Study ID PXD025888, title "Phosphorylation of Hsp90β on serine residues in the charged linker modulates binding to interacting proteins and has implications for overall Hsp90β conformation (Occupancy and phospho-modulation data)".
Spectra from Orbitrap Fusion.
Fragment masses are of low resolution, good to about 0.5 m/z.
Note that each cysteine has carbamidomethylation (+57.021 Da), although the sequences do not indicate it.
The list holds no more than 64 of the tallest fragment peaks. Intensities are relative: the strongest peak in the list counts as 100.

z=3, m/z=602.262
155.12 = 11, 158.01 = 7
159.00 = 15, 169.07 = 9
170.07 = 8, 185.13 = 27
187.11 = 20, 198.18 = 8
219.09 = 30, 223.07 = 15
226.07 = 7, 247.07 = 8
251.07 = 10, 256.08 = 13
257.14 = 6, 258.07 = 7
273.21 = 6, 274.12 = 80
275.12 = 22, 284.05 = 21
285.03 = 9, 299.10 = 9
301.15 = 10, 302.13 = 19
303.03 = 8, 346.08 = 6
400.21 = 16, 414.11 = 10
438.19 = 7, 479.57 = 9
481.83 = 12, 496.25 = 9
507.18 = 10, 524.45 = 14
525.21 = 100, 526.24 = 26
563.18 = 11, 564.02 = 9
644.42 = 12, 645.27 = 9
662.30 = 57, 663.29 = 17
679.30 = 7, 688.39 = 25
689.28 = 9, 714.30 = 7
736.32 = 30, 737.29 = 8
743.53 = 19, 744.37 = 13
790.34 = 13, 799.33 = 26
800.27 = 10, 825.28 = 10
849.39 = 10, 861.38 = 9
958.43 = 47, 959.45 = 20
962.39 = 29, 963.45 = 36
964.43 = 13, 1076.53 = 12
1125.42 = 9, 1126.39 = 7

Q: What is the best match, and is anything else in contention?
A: DWQSYYYHHPQDR(+10) 98%

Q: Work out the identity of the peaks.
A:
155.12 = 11 ?, 158.01 = 7 ?
159.00 = 15 Imm-W, 169.07 = 9 ?
170.07 = 8 ?, 185.13 = 27 y1
187.11 = 20 ?, 198.18 = 8 ?
219.09 = 30 ?, 223.07 = 15 ?
226.07 = 7 ?, 247.07 = 8 ?
251.07 = 10 ?, 256.08 = 13 ?
257.14 = 6 ?, 258.07 = 7 ?
273.21 = 6 ?, 274.12 = 80 a2
275.12 = 22 ?, 284.05 = 21 b2-H2O
285.03 = 9 ?, 299.10 = 9 ?
301.15 = 10 ?, 302.13 = 19 b2
303.03 = 8 ?, 346.08 = 6 ?
400.21 = 16 y6^2, 414.11 = 10 ?
438.19 = 7 ?, 479.57 = 9 ?
481.83 = 12 y7^2, 496.25 = 9 ?
507.18 = 10 y4-H2O, 524.45 = 14 ?
525.21 = 100 y4, 526.24 = 26 y4+i
563.18 = 11 y8^2 or b8-H2O^2, 564.02 = 9 ?
644.42 = 12 ?, 645.27 = 9 ?
662.30 = 57 y5, 663.29 = 17 y5+i
679.30 = 7 y10-H2O^2, 688.39 = 25 y10^2
689.28 = 9 ?, 714.30 = 7 ?
736.32 = 30 ?, 737.29 = 8 ?
743.53 = 19 ?, 744.37 = 13 ?
790.34 = 13 ?, 799.33 = 26 y6
800.27 = 10 y6+i, 825.28 = 10 b6-H2O
849.39 = 10 ?, 861.38 = 9 ?
958.43 = 47 ?, 959.45 = 20 ?
962.39 = 29 y7, 963.45 = 36 ?
964.43 = 13 ?, 1076.53 = 12 ?
1125.42 = 9 y8 or b8-H2O, 1126.39 = 7 ?

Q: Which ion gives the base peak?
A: The ion y4 accounts for m/z 525.21: the last 4 residues (PQDR), charge 1+.

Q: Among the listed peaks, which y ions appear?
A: y1, y4, y5, y6, y7 and y10.

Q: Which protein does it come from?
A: Heterogeneous nuclear ribonucleoprotein U-like protein 2 (HNRNPUL2, Q1KMD3), residues 721 to 733.